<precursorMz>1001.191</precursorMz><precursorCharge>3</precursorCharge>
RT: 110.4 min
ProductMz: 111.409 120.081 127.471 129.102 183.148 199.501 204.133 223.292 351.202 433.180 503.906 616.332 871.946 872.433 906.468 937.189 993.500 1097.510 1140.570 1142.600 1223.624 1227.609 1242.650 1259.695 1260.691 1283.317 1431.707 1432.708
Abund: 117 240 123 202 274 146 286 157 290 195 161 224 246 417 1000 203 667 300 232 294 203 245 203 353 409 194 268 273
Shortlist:
- KVDSSVLGSLSSVPLTGFSFSPGNSSLFGK | very likely
Cleavages seen: 9 of 29 | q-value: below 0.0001 | Protein match: Nuclear pore complex protein Nup50 (NUP50, Q9UKX7) | Location: 276-305 | Organism: Homo sapiens | Residues whose order the peaks leave open: K1-V6, L7-V13, P14-T16, G17-F18, P22-L27, G29-K30
Ion assignments:
y9	906.47
y10	993.50
b13+i	1260.69
b13	1259.70
b12-18	1142.60
y3	351.20
y2	204.13
y14+i	1432.71
y14	1431.71
y17^2	871.95
y12	1227.61
Imm-F	120.08
y11	1140.57
b6	616.33
b13-17	1242.65
y1-18	129.10

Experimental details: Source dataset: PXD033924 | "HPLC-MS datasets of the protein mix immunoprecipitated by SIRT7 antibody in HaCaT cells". The sample was sourced from Homo sapiens. Conditions of this sample: strain: HaCaT; material: keratinocyte cell lysate; medium: DMEM with 10% fetal bovine serum. Digested with trypsin. These are HCD spectra acquired on Orbitrap Fusion.